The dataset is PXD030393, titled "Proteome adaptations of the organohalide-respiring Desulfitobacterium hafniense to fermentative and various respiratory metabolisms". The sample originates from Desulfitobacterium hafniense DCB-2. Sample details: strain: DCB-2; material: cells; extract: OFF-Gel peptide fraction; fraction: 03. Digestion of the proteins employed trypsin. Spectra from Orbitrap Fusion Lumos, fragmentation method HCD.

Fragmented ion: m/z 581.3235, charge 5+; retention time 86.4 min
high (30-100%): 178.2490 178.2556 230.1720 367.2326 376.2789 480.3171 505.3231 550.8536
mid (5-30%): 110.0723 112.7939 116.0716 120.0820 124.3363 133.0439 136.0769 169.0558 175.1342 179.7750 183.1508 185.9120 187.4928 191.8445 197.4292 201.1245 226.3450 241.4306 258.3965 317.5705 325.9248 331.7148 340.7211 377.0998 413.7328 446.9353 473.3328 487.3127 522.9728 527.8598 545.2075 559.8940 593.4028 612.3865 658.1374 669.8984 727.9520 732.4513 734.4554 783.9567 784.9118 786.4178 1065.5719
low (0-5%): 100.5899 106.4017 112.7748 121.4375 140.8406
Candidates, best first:
#1 [TMT6plex]-HLISADK[TMT6plex]DIDC[Carbamidomethyl]M[Oxidation]SPLNLEK[TMT6plex] - 0.99
Modifications: a TMT 6/10/11-plex tag on the N-terminus, a TMT 6/10/11-plex tag on K7, carbamidomethylation on C11, oxidation on M12 and a TMT 6/10/11-plex tag on K19
Chemical formula: C117[13C]12H215N28[15N]3O39S2
Monoisotopic mass: 2901.5549 Da
Explained intensity: 43%
Cleavages seen: 10 of 18
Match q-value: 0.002
Protein's organism: Desulfitobacterium hafniense
Neutral mass: 2901.581 Da
Annotation: y1 (376.28) | y2 (505.32) | y4 (732.45) | b1 (367.23) | b2 (480.32) | b3 (593.40) | b4^2 (340.72) | b7^2 (612.39) | b8^2 (669.90) | b8^3 (446.94) | b10^2 (783.96) | b10^3 (522.97) | y2-18 (487.31) | b4-18^2 (331.71) | immonium H (110.07) | immonium C(cam) (133.04) | whole tag (230.17)